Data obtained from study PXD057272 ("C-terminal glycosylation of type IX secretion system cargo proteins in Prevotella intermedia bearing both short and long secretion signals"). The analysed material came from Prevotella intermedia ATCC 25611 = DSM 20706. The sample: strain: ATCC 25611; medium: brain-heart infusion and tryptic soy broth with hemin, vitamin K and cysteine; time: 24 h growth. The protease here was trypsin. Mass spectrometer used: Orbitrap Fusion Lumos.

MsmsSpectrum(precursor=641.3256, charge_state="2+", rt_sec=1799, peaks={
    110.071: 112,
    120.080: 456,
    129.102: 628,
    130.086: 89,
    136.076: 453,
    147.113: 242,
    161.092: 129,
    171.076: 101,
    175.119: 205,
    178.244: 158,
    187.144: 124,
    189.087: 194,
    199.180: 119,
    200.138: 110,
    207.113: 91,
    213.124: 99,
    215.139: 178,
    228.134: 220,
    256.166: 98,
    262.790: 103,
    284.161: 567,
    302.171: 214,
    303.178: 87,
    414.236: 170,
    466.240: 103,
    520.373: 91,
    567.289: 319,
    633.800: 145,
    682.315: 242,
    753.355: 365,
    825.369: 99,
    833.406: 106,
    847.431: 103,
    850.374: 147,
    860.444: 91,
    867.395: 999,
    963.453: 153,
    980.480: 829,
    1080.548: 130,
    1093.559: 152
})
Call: STILNADTYQR [0.99]
Modifications: none
Share of listed intensity explained: 65%
Cleavages seen: 9 of 10
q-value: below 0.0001
Observed mass: 1280.637 Da
Interpreted peaks: 136.076 Y immonium; 161.092 a2; 171.076 b2-H2O; 175.119 y1; 187.144 int(TI-CO); 189.087 b2; 200.138 int(LN-CO); 215.139 int(TI); 228.134 int(LN); 284.161 b3-H2O; 302.171 b3; 303.178 y2; 466.240 y3; 567.289 y4; 682.315 y5; 753.355 y6; 850.374 y7-NH3; 867.395 y7; 963.453 y8-NH3; 980.480 y8; 1093.559 y9